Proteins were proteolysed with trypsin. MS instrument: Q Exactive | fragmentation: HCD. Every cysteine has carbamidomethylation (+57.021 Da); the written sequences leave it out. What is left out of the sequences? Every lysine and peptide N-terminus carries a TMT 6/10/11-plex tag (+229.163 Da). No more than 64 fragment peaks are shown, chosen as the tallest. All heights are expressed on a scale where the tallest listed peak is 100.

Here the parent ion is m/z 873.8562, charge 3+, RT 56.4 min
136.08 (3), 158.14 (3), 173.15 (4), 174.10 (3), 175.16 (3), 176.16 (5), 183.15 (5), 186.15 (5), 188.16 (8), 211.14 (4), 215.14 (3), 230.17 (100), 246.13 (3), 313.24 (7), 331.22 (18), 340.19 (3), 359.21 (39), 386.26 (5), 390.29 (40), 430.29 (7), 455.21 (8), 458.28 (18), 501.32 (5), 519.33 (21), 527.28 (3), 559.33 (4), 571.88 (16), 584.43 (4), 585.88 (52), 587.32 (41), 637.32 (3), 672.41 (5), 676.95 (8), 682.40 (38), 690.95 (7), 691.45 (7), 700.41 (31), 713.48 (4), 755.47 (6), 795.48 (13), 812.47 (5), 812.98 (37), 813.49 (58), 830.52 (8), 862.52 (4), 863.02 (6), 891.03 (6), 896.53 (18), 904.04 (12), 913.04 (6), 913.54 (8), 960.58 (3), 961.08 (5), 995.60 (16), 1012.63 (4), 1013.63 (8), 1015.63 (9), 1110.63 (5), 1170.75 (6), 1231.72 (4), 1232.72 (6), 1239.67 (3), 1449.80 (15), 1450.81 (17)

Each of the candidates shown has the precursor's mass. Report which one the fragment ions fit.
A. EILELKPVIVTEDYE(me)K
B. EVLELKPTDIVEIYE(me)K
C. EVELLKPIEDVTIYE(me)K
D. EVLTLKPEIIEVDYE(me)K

C, sequence EVELLKPIEDVTIYE(me)K.

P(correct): 90%
Peak labels:
m/z 136.08: Y immonium
m/z 183.15: PI-CO internal
m/z 211.14: PI internal
m/z 215.14: TI internal
m/z 230.17: whole tag
m/z 331.22: a1
m/z 340.19: PIE internal
m/z 359.21: b1
m/z 430.29: a2
m/z 455.21: PIED internal
m/z 458.28: b2
m/z 501.32: y2-H2O
m/z 519.33: y2
m/z 559.33: a3
m/z 584.43: LLK internal
m/z 585.88: b6²⁺
m/z 587.32: b3
m/z 672.41: a4
m/z 682.40: y3
m/z 690.95: b8²⁺
m/z 691.45: b8²⁺ M+1
m/z 700.41: b4
m/z 713.48: ELLK internal
m/z 755.47: b9²⁺
m/z 795.48: y4
m/z 812.98: b10²⁺
m/z 813.49: b5
m/z 862.52: b11²⁺
m/z 863.02: b11²⁺ M+1
m/z 896.53: y5
m/z 904.04: y11²⁺
m/z 913.04: b12²⁺
m/z 913.54: b12²⁺ M+1
m/z 960.58: y12²⁺
m/z 961.08: y12²⁺ M+1
m/z 995.60: y6
m/z 1110.63: y7
m/z 1170.75: b6
m/z 1239.67: y8
m/z 1449.80: y10
m/z 1450.81: y10 M+1